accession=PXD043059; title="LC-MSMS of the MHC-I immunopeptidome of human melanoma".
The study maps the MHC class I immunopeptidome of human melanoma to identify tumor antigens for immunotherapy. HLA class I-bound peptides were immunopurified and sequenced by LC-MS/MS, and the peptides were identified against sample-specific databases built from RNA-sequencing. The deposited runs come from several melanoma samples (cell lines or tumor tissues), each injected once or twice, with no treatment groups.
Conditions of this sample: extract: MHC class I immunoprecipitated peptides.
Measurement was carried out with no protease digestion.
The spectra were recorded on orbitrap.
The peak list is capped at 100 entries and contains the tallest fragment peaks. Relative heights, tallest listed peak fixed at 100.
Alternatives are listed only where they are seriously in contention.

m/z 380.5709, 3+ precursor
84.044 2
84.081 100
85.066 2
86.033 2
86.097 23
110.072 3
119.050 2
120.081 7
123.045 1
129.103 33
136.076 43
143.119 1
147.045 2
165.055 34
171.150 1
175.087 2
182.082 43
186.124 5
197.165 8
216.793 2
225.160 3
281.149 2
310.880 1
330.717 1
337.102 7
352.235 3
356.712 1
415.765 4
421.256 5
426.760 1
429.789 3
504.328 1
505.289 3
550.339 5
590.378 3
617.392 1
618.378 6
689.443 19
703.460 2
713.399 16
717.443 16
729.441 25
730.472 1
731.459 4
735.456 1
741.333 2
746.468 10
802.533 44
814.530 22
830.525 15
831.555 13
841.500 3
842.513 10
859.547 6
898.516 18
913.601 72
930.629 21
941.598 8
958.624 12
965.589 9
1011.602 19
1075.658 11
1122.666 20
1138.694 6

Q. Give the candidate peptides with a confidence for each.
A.
#1 KLGKYRIVY - high

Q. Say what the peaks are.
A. 84.081 K-NH3 immonium | 86.097 L/I immonium | 136.076 Y immonium | 182.082 y1 | 225.160 b2-NH3 | 281.149 y2 | 421.256 y6++ | 505.289 internal GKYR | 550.339 y4 | 713.399 y5 | 729.441 b6-NH3 | 746.468 b6 | 831.555 a7 | 841.500 y6 | 842.513 b7-NH3 | 859.547 b7 | 898.516 y7 | 930.629 a8 | 941.598 b8-NH3 | 958.624 b8 | 1011.602 y8

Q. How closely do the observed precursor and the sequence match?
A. Referenced to the computed m/z of 380.5694, the error is +4.0 ppm.

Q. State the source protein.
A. Bifunctional 3'-5' exonuclease/ATP-dependent helicase WRN (WRN, Q14191), residues 632 to 640.

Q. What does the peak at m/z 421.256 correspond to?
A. It is y6++ at m/z 421.256: the last 6 residues (KYRIVY), charge 2+.